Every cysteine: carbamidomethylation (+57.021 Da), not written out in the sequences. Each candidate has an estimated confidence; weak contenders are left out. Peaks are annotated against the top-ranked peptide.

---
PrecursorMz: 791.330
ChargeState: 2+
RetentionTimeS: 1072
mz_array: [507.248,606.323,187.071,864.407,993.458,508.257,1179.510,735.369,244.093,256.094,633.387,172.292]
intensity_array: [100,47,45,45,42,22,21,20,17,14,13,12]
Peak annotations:
507.248	y5
606.323	y6 +V
735.369	y7 +E
864.407	y8 +E
993.458	y9 +E
1179.510	y11 +GE
256.094	b3-H2O
187.071	int(GE)
244.093	int(GEG)
Top candidate: ESGEGEEEEVGSTSR
Match confidence: probable
PTMs: none
Share of listed intensity explained: 88%
Bonds covered: 6 of 14
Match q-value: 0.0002
Order not shown by the fragments: E1-E4, G5-E6, G11-R15

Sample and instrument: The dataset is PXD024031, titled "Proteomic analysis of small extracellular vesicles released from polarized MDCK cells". Sample origin: Canis lupus familiaris. Experimental condition: strain: MDCK; material: small extracellular vesicles (100,000 g pellet) from conditioned medium; medium: culture medium without fetal bovine serum. Digestion: trypsin. Data acquired on Q Exactive.